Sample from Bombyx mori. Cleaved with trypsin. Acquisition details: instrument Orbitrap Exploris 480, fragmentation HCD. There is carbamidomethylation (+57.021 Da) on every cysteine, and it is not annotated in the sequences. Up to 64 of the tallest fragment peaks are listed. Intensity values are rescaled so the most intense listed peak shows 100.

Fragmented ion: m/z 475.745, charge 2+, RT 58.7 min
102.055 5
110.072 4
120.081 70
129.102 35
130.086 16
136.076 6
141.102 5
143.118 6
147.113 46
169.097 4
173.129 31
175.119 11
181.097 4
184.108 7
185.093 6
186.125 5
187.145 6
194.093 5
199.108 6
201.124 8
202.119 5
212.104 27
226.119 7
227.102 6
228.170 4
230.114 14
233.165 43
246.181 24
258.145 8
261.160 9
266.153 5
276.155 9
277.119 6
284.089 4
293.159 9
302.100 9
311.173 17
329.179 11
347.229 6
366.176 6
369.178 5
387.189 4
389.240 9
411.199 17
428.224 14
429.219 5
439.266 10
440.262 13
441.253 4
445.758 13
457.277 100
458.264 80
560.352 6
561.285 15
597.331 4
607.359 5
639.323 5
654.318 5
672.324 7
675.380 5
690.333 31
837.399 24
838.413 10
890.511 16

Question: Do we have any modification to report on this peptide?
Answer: No, nothing to report.

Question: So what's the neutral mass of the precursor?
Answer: It comes to 949.475 Da, via (m/z − 1.00728) × 2.

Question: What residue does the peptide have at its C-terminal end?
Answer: The residue is lysine (K).

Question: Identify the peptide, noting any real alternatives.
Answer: LFEGDLEK
Assignment confidence: confident, 99%

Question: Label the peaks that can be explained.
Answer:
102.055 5 imm(E)
110.072 4 ?
120.081 70 imm(F)
129.102 35 y1-H2O
130.086 16 y1-NH3
136.076 6 ?
141.102 5 ?
143.118 6 ?
147.113 46 y1
169.097 4 ?
173.129 31 ?
175.119 11 ?
181.097 4 ?
184.108 7 ?
185.093 6 ?
186.125 5 ?
187.145 6 ?
194.093 5 ?
199.108 6 ?
201.124 8 ?
202.119 5 ?
212.104 27 ?
226.119 7 ?
227.102 6 ?
228.170 4 ?
230.114 14 ?
233.165 43 a2
246.181 24 ?
258.145 8 y2-H2O
261.160 9 b2
266.153 5 ?
276.155 9 y2
277.119 6 ?
284.089 4 internal-EGD-H2O
293.159 9 ?
302.100 9 internal-EGD
311.173 17 ?
329.179 11 ?
347.229 6 ?
366.176 6 ?
369.178 5 ?
387.189 4 ?
389.240 9 y3
411.199 17 ?
428.224 14 ?
429.219 5 b4-H2O
439.266 10 ?
440.262 13 ?
441.253 4 ?
445.758 13 ?
457.277 100 ?
458.264 80 ?
560.352 6 ?
561.285 15 y5
597.331 4 ?
607.359 5 ?
639.323 5 ?
654.318 5 ?
672.324 7 y6-H2O
675.380 5 ?
690.333 31 y6
837.399 24 y7
838.413 10 ?
890.511 16 ?